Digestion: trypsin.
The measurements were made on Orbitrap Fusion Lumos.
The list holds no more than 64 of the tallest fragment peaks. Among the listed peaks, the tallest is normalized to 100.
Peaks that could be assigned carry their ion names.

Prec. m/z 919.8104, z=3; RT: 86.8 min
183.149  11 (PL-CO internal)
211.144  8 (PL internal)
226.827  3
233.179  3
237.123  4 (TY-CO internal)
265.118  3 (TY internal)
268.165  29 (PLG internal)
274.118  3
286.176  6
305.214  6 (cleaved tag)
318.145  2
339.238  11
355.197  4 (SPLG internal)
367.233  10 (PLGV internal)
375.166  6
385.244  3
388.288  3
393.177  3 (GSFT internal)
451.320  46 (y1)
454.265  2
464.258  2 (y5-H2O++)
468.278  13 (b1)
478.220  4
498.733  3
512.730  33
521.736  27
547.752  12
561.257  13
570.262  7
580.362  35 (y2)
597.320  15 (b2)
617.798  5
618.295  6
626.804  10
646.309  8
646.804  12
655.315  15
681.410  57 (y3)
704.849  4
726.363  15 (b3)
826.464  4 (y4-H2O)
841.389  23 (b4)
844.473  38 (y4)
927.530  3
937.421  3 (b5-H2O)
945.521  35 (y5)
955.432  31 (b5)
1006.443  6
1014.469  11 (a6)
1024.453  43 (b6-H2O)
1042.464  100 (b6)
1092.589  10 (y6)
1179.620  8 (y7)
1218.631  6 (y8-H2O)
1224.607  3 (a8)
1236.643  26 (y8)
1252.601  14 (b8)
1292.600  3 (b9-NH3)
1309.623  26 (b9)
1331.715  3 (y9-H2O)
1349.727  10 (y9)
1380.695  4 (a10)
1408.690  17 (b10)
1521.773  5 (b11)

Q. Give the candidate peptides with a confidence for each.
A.
- (+304.21)-YEEDNSPLGVIGSFTYTEK(+304.21) | 0.99